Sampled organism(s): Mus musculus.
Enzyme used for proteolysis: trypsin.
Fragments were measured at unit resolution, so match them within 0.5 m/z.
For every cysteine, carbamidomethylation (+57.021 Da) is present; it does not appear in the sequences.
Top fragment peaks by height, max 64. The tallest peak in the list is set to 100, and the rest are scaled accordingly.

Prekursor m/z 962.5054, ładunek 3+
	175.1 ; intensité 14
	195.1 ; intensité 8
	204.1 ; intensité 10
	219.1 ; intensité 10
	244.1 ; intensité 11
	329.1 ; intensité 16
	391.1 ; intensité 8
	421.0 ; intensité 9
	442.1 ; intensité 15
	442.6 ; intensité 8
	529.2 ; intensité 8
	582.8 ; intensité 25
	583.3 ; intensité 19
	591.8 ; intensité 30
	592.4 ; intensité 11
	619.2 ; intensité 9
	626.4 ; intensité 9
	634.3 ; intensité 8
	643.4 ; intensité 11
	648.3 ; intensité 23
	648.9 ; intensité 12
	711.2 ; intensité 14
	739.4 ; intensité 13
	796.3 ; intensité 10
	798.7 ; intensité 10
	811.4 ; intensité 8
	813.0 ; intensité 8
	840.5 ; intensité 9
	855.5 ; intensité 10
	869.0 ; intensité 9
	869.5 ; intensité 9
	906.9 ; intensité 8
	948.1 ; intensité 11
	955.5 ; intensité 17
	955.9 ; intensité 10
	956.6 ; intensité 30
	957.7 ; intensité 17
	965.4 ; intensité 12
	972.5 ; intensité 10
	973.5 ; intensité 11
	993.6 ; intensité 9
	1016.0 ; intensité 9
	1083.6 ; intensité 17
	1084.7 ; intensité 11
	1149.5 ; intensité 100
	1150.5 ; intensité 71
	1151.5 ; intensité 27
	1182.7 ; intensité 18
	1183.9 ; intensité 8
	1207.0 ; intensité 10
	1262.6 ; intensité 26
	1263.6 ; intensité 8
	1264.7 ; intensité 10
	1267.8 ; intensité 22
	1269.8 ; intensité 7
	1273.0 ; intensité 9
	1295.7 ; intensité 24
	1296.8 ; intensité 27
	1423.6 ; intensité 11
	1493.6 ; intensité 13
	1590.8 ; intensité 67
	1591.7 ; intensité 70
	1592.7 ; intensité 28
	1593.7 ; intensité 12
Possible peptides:
1. LSRPATITDKVIPACLPSPNYMVADR (prob. 0.99)
PTMs: only the fixed ones
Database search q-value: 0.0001
Measured neutral mass: 2884.494 Da
Order taken from the database: L1-T6, A14-C15, P17-S18, P19-D25
Peaks accounted for:
ion	m/z
y1	175.1
b8(2+)	421.0
b11(2+)	591.8
b6	626.4
b12(2+)	648.9
b7	739.4
y14(2+)	796.3
b8	840.5
b16(2+)	869.5
b9	955.5
prec-18(3+)	956.6
y8	965.4
b10	1083.6
b10 iso1	1084.7
y10	1149.5
y10 iso1	1150.5
b11	1182.7
b11 iso1	1183.9
y11	1262.6
y11 iso1	1263.6
a12	1267.8
b12	1295.7
y13	1493.6
y14	1590.8
y14 iso1	1591.7